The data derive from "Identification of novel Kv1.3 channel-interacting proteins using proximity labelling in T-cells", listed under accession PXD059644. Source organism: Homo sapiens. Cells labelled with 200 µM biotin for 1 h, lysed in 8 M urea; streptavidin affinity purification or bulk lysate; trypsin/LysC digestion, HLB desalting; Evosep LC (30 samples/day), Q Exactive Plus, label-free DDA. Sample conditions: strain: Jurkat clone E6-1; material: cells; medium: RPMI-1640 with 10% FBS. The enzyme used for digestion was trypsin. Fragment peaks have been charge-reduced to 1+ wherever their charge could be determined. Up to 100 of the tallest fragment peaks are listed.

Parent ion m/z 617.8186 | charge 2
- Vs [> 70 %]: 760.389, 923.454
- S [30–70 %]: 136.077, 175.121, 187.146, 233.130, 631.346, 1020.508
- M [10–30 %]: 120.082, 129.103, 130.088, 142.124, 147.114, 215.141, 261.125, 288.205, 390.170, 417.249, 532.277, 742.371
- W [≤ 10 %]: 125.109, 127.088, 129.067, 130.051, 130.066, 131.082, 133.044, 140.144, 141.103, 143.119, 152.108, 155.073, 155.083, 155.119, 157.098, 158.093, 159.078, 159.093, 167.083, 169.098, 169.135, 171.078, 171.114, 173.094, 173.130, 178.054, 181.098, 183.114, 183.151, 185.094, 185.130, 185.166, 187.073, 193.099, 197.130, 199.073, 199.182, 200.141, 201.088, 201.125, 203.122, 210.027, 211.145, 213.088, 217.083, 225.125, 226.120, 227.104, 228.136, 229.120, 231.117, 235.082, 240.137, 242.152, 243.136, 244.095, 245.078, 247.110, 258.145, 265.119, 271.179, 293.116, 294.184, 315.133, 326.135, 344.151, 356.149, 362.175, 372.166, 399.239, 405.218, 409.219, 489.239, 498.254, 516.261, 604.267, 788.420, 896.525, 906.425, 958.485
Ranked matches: {"LTPYEVDELR": "99%"}
Chemical formula: C55H87N13O19 | Bonds covered: 8 of 9 | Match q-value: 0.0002 | Order not fixed by the main ion series: L1-T2
Peak identities:
175.121	y1 +R
288.205	y2 +L
417.249	y3 +E
532.277	y4 +D
631.346	y5 +V
760.389	y6 +E
923.454	y7 +Y
1020.508	y8 +P
215.141	b2 +LT
158.093	y1-NH3
271.179	y2-NH3
399.239	y3-H2O
906.425	y7-NH3
197.130	b2-H2O
294.184	b3-H2O
187.146	a2
201.125	int(EV-CO)
217.083	int(DE-CO)
225.125	int(EL-H2O)
229.120	int(EV)
233.130	int(PY-CO)
243.136	int(EL)
245.078	int(DE)
261.125	int(PY)
265.119	int(YE-CO)
293.116	int(YE)
362.175	int(TPY)
390.170	int(PYE)
489.239	int(PYEV)
604.267	int(PYEVD)
136.077	immonium Y